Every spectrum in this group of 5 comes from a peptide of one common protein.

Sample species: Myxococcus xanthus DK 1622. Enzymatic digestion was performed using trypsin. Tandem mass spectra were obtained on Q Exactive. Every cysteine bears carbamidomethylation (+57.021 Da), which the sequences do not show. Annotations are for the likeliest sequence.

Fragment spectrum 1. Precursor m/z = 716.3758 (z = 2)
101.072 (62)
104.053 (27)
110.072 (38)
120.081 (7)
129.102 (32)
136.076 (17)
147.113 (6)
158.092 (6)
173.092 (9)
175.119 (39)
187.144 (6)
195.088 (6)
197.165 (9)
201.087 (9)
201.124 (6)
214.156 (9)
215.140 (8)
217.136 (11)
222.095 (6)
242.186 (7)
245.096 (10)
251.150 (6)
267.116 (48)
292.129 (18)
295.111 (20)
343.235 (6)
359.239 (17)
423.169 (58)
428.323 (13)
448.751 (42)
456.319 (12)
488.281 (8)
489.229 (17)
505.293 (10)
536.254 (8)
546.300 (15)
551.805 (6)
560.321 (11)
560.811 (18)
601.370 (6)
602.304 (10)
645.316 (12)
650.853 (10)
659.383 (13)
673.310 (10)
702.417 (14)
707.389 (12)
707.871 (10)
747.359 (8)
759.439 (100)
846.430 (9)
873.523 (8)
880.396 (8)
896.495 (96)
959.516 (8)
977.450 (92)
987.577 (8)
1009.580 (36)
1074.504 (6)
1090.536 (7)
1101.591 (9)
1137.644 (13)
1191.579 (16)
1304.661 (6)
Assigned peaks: 175.119 -> y1 +R | 359.239 -> y3 +AL | 488.281 -> y4 +E | 601.370 -> y5 +I | 702.417 -> y6 +T | 759.439 -> y7 +G | 896.495 -> y8 +H | 448.751 -> y8^2+ | 1009.580 -> y9 +L | 505.293 -> y9^2+ | 1137.644 -> y10 +Q | 650.853 -> y11^2+ +Y | 295.111 -> b2 +MY | 423.169 -> b3 +Q | 536.254 -> b4 +L | 673.310 -> b5 +H | 158.092 -> y1-NH3 | 560.321 -> y10-H2O^2+ | 560.811 -> y10-NH3^2+ | 267.116 -> a2 | 645.316 -> a5 | 173.092 -> internal EA-CO | 187.144 -> internal TI-CO | 195.088 -> internal HG | 201.087 -> internal EA | 215.140 -> internal TI | 251.150 -> internal LH | 292.129 -> internal YQ | 101.072 -> immonium Q | 104.053 -> immonium M | 110.072 -> immonium H | 136.076 -> immonium Y
Matches:
- MYQLHGTIEALR: 0.99
Likely co-fragmented peptide: KLTIPPEMGYGAR (2+), giving 242.186 -> b2 | 343.235 -> b3 | 456.319 -> b4 | 880.396 -> y8 | 977.450 -> y9 | 1090.536 -> y10 | 1191.579 -> y11 | 1304.661 -> y12

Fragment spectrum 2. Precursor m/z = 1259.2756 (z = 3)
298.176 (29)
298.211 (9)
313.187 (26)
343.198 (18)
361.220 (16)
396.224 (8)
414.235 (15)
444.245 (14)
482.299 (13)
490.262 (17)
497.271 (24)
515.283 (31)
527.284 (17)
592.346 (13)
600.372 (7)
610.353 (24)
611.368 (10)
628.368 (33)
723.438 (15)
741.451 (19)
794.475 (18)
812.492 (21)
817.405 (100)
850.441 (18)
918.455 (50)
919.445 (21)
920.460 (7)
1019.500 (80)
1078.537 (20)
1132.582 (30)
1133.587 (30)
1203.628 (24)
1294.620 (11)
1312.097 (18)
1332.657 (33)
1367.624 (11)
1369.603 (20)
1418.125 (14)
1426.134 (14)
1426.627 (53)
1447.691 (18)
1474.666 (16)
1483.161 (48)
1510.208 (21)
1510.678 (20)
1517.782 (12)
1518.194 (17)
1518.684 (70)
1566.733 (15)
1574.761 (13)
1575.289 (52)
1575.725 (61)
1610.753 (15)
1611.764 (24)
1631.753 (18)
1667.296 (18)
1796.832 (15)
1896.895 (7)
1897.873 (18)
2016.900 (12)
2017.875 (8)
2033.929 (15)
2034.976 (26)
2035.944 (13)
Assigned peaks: 361.220 -> y3 +SVR | 490.262 -> y4 +E | 817.405 -> y7 +PTE | 918.455 -> y8 +T | 1019.500 -> y9 +T | 1132.582 -> y10 +I | 1203.628 -> y11 +A | 1332.657 -> y12 +E | 1447.691 -> y13 +D | 1610.753 -> y14 +Y | 1896.895 -> y17 +TNA | 2033.929 -> y18 +H | 1426.134 -> y25^2+ | 1518.194 -> y27^2+ +AL | 444.245 -> b4 | 515.283 -> b5 +A | 628.368 -> b6 +L | 741.451 -> b7 +L | 812.492 -> b8 +A | 2016.900 -> y18-NH3 | 298.176 -> b3-H2O | 497.271 -> b5-H2O | 610.353 -> b6-H2O | 723.438 -> b7-H2O | 794.475 -> b8-H2O | 1611.764 -> b15-H2O | 600.372 -> a6 | 298.211 -> internal ALL | 313.187 -> internal LQA | 343.198 -> internal TLQ | 414.235 -> internal TLQA | 1133.587 -> y10 isotope
Matches:
- TTLQALLALNDNCNSLHTNAYDEAITTPTEESVR: 0.99

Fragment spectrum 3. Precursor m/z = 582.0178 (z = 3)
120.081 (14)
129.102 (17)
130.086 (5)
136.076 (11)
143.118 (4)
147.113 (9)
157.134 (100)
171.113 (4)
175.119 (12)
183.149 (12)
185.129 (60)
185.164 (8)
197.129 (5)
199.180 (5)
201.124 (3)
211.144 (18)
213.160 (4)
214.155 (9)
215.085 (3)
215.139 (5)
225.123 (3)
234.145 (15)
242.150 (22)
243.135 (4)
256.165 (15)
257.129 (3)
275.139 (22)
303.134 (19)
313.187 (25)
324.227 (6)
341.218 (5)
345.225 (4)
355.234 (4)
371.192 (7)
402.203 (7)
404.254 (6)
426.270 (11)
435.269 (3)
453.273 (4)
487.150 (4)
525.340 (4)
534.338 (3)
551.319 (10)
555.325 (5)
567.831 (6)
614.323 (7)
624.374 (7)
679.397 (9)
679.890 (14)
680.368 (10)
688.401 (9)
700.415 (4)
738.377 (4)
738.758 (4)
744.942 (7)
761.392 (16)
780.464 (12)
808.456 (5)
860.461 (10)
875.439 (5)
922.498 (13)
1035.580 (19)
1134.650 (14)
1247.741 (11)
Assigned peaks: 147.113 -> y1 +K | 234.145 -> y2 +S | 404.254 -> y4 +GL | 551.319 -> y5 +F | 680.368 -> y6 +E | 808.456 -> y7 +K | 922.498 -> y8 +N | 1035.580 -> y9 +I | 1134.650 -> y10 +V | 567.831 -> y10^2+ | 1247.741 -> y11 +L | 624.374 -> y11^2+ | 688.401 -> y12^2+ +Q | 744.942 -> y13^2+ +I | 780.464 -> y14^2+ +A | 185.129 -> b2 +AL | 256.165 -> b3 +A | 129.102 -> y1-H2O | 130.086 -> y1-NH3 | 679.397 -> y12-H2O^2+ | 679.890 -> y12-NH3^2+ | 157.134 -> a2 | 143.118 -> internal GL-CO | 171.113 -> internal GL | 185.164 -> internal LV-CO | 201.124 -> internal LS | 213.160 -> internal LV | 214.155 -> internal IQ-CO | 242.150 -> internal IQ | 313.187 -> internal AIQ | 341.218 -> internal QLV | 355.234 -> internal IQL | 426.270 -> internal LAIQ | 120.081 -> immonium F
Matches:
- ALAIQLVINKEFGLSK: 0.99

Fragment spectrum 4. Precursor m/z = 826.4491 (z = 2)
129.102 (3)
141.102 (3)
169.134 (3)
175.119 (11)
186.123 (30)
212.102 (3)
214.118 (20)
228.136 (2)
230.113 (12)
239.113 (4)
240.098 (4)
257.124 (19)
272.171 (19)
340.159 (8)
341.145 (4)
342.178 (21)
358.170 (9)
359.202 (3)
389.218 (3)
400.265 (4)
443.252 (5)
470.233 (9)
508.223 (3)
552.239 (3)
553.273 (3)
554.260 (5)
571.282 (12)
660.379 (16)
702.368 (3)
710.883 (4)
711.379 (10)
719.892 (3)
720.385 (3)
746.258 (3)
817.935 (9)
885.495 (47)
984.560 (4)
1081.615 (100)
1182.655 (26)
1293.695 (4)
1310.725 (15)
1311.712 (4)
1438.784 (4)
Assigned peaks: 175.119 -> y1 +R | 272.171 -> y2 +P | 400.265 -> y3 +K | 660.379 -> y5 +PY | 885.495 -> y7 +PQ | 443.252 -> y7^2+ | 984.560 -> y8 +V | 1081.615 -> y9 +P | 1182.655 -> y10 +T | 1310.725 -> y11 +Q | 1438.784 -> y12 +Q | 719.892 -> y12^2+ | 214.118 -> b2 +NV | 342.178 -> b3 +Q | 470.233 -> b4 +Q | 571.282 -> b5 +T | 1293.695 -> y11-NH3 | 710.883 -> y12-H2O^2+ | 711.379 -> y12-NH3^2+ | 553.273 -> b5-H2O | 554.260 -> b5-NH3 | 186.123 -> a2 | 817.935 -> precursor-NH3^2+ | 212.102 -> internal QT-H2O | 228.136 -> internal VQ | 230.113 -> internal QT | 257.124 -> internal QQ | 340.159 -> internal QQT-H2O | 358.170 -> internal QQT | 389.218 -> internal PYK
Matches:
- NVQQTPVPQPYKPR: 0.99

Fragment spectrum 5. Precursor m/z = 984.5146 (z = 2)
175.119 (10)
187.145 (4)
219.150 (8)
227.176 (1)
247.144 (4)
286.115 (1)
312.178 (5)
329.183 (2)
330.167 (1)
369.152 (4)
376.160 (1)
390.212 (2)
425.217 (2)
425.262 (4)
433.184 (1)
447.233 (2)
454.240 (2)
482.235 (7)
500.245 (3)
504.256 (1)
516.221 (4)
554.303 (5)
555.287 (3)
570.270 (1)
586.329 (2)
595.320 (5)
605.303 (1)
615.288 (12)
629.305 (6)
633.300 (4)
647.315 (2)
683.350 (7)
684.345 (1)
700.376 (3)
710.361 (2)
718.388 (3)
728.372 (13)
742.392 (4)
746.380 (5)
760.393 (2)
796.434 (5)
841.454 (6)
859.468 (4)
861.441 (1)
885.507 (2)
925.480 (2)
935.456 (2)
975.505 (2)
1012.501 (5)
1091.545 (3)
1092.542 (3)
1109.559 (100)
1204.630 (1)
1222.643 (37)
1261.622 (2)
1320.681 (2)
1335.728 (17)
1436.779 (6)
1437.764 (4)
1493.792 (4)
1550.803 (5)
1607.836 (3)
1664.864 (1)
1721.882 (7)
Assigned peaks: 175.119 -> y1 +R | 312.178 -> y2 +H | 425.262 -> y3 +L | 554.303 -> y4 +E | 683.350 -> y5 +E | 796.434 -> y6 +I | 925.480 -> y7 +E | 1012.501 -> y8 +S | 1109.559 -> y9 +P | 555.287 -> y9^2+ | 1222.643 -> y10 +L | 1335.728 -> y11 +I | 1436.779 -> y12 +T | 1493.792 -> y13 +G | 1550.803 -> y14 +G | 1607.836 -> y15 +G | 1664.864 -> y16 +G | 1721.882 -> y17 +G | 861.441 -> y17^2+ | 247.144 -> b2 +VF | 633.300 -> b8 | 746.380 -> b9 +I | 859.468 -> b10 +L | 1091.545 -> y9-H2O | 1092.542 -> y9-NH3 | 1204.630 -> y10-H2O | 615.288 -> b8-H2O | 728.372 -> b9-H2O | 841.454 -> b10-H2O | 219.150 -> a2 | 605.303 -> a8 | 718.388 -> a9 | 975.505 -> precursor-H2O^2+ | 227.176 -> internal IL | 329.183 -> internal GGTI | 330.167 -> internal SEI
Matches:
- VFGGGGGTILPSEIEELHR: 0.99

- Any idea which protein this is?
  Fused isobutyryl-CoA mutase (icmF, Q1DA41).

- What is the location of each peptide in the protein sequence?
  NVQQTPVPQPYKPR (3-16), VFGGGGGTILPSEIEELHR (102-120), MYQLHGTIEALR (465-476), TTLQALLALNDNCNSLHTNAYDEAITTPTEESVR (945-978), ALAIQLVINKEFGLSK (980-995).

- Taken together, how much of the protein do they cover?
  8% of the protein: 95 of 1155 residues.